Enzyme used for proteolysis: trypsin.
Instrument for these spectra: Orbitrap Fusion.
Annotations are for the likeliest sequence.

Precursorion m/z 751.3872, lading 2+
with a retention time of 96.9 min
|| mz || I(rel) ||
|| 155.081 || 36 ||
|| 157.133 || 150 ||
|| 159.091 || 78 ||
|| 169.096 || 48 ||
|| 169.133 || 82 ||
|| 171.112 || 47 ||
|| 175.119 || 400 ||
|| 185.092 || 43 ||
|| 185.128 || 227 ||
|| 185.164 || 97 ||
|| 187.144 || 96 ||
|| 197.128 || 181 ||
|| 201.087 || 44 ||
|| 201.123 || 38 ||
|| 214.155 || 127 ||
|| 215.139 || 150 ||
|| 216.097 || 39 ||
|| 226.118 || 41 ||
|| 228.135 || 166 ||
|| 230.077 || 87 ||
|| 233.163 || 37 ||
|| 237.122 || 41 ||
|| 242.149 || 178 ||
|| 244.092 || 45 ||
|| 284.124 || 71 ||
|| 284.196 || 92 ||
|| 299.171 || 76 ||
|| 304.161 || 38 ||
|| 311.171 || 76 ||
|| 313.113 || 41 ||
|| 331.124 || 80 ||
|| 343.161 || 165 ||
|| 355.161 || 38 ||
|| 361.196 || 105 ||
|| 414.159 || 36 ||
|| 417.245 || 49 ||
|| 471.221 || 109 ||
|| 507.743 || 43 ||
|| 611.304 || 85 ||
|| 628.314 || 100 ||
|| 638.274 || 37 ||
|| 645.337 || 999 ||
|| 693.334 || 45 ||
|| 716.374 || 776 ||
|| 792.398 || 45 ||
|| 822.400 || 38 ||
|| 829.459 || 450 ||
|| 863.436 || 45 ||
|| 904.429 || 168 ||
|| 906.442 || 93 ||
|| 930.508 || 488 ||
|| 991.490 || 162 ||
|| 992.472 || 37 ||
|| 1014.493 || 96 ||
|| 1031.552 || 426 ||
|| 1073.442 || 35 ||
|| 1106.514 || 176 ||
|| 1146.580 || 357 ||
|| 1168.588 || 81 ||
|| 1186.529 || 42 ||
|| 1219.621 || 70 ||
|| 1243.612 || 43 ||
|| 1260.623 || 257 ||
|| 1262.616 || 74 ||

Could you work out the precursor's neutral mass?
Taking the proton mass 1.00728 off the m/z and then multiplying by 2 gives 1500.760 Da.

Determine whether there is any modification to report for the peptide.
The answer is no.

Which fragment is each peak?
y(1) +R: 175.119
y(2) +E: 304.161
y(3) +L: 417.245
y(5) +PM: 645.337
y(6) +A: 716.374
y(7) +L: 829.459
y(8) +T: 930.508
y(9) +T: 1031.552
y(10) +D: 1146.580
y(11) +N: 1260.623
b(3) +GAL: 242.149
b(5) +ND: 471.221
y(5)-NH3: 628.314
a(3): 214.155
internal AL-CO: 157.133
internal AP: 169.096
internal AL: 185.128
internal TL-CO: 187.144
internal TL-H2O: 197.128
internal TL: 215.139
internal LN: 228.135
internal ND: 230.077
internal ALN: 299.171
internal NDT-H2O: 313.113
internal NDT: 331.124
internal LND: 343.161

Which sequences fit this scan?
{"GALNDTTLAPMLER": 0.99}

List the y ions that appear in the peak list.
y1, y2, y3, y5, y6, y7, y8, y9, y10 and y11.

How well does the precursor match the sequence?
Error -0.5 ppm vs. calculated m/z 751.3876.

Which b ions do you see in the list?
b3 and b5.

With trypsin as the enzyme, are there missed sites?
None.